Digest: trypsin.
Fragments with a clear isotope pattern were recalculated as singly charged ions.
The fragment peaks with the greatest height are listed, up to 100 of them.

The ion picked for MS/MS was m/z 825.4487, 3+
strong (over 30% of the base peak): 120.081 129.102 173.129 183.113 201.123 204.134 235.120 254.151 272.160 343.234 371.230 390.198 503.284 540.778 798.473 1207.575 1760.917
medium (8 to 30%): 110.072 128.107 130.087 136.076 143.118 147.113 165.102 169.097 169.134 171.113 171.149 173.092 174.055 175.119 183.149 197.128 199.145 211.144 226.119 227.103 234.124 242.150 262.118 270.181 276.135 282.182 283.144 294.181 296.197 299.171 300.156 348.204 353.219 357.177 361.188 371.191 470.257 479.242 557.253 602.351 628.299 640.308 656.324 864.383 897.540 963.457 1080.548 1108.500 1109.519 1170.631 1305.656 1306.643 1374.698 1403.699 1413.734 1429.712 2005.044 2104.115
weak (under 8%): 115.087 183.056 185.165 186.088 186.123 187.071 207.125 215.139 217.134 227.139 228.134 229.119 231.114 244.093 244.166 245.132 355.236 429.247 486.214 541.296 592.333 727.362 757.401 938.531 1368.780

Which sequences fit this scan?
VTAVVPFPHINESADVPVVIGEGK
Confidence: 99%
Other candidates: -

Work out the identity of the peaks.
imm H: 110.072
imm F: 120.081
y1-H2O: 129.102
y1-NH3: 130.087
int AV-CO: 143.118
y1: 147.113
int VP-CO: 169.134
int AV: 171.113
int VV-CO: 171.149
int TA: 173.092
a2: 173.129
b2-H2O: 183.113
y2-H2O: 186.123
int AD: 187.071
int VP: 197.128
int VV: 199.145
b2: 201.123
y2: 204.134
int PH-CO: 207.125
int IN: 228.134
int PH: 235.120
int NE: 244.093
a3: 244.166
b3-H2O: 254.151
int AVV: 270.181
b3: 272.160
int VVP: 296.197
int IGE: 300.156
a4: 343.234
int PHI: 348.204
b4-H2O: 353.219
int INE: 357.177
b4: 371.230
y4: 390.198
int PFPH: 479.242
y5: 503.284
y6: 602.351
y8: 798.473
y9: 897.540
y12: 1170.631
b13-NH3: 1374.698
y14: 1413.734
y17: 1760.917
y19: 2005.044
y20: 2104.115

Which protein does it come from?
SFRICE_003338 (SFRICE_003338, A0A2H1VGC8, Spodoptera frugiperda), residues 269 to 292 (not unique: other genes encoding it, 1).